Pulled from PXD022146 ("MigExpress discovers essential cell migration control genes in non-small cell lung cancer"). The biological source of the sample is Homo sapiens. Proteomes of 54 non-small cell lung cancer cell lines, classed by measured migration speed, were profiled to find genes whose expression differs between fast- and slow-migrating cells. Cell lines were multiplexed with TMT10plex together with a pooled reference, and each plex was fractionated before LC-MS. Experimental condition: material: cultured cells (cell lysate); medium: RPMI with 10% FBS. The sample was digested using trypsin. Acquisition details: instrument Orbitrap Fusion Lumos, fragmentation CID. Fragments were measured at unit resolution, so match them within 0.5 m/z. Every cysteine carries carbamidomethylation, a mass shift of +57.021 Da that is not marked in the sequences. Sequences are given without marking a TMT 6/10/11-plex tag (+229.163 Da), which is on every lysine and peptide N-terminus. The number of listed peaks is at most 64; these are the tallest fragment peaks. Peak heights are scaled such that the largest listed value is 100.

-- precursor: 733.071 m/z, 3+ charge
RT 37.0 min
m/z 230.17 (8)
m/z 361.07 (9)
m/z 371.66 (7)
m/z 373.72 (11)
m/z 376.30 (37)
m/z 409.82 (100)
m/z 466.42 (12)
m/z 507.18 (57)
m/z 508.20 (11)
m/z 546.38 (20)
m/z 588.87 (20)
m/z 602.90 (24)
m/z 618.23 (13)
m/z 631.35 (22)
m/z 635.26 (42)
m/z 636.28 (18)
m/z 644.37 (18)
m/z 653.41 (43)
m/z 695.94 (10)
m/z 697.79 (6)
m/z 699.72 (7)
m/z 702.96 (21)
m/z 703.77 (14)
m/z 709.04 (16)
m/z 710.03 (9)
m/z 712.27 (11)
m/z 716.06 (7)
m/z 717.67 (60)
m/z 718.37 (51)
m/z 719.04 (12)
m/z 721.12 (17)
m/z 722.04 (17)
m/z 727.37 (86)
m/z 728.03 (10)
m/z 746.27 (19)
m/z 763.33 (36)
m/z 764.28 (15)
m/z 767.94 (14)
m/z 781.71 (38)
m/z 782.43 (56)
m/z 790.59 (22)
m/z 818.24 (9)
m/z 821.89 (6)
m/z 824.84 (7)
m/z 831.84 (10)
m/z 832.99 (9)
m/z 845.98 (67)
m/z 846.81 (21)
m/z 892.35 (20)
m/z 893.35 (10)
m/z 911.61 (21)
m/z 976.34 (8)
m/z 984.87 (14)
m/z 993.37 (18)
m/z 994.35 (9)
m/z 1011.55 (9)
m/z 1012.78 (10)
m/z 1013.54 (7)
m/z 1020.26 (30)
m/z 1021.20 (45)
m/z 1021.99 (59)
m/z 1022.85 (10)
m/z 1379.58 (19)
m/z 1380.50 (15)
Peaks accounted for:
376.30	y1
507.18	y2
635.26	y3
763.33	y4
892.35	y5
993.37	y6
1379.58	y9
821.89	y11²⁺
818.24	b5
409.82	b5²⁺
466.42	b6²⁺
546.38	b7²⁺
602.90	b8²⁺
653.41	b9²⁺
717.67	b10²⁺
781.71	b11²⁺
845.98	b12²⁺
911.61	b13²⁺
618.23	y3-NH3
746.27	y4-NH3
976.34	y6-NH3
644.37	b9-H2O²⁺
508.20	y2 13C
636.28	y3 13C
764.28	y4 13C
893.35	y5 13C
994.35	y6 13C
1380.50	y9 13C
Proposed peptide: GIRFDLCLTEQQMK (firm)
Modified residues: only the fixed ones
Formula: C90[13C]8H163N23[15N]2O27S2
Theoretical neutral mass: 2196.1801 Da
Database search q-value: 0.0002
Source protein: Large ribosomal subunit protein bL19m (MRPL19, P49406)
Protein positions: 242-255
Organism: Homo sapiens